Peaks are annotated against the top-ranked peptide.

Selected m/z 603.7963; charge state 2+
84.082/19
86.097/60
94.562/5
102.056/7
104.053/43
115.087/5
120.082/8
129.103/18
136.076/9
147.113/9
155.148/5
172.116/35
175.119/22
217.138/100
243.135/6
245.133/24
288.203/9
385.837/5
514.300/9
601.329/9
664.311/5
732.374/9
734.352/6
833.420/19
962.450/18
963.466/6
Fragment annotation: 175.119 -> y1; 288.203 -> y2; 514.300 -> y4; 601.329 -> y5; 732.374 -> y6; 833.420 -> y7; 245.133 -> b2; 217.138 -> a2; 243.135 -> internal LE; 86.097 -> L/I immonium; 102.056 -> E immonium; 104.053 -> M immonium
Rank 1: MLETMSPEIR 0.99
Mods: none; Chemical formula: C50H87N13O17S2; Theoretical neutral mass: 1205.5784 Da; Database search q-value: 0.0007; Protein match: MIF4G domain-containing protein (SMACR_02142, A0A8S8ZRA9); Taxon: Sordaria macrospora; Neutral mass: 1205.578 Da; Stretches of unproven order: M1-L2, P7-E8

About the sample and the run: Taxonomy: Sordaria macrospora. Proximity labeling (BioID) with a smaller miniTurboID biotin ligase was tested in the filamentous fungus Sordaria macrospora, using the STRIPAK interactor SCI1 as bait. Strains expressing SCI1-TurboID, SCI1-miniTurboID (complementing a sci1 deletion) or free TurboID (control) were grown in three biological replicates, and biotinylated proteins were enriched and identified by label-free LC-MS. The sample: material: mycelium, biotin affinity-enriched proteins; medium: Biomalt maize medium. Digestion protease: trypsin. Instrument used: Q Exactive HF. The peak lists were processed by MaxQuant, which moves fragments of known charge to their 1+ m/z.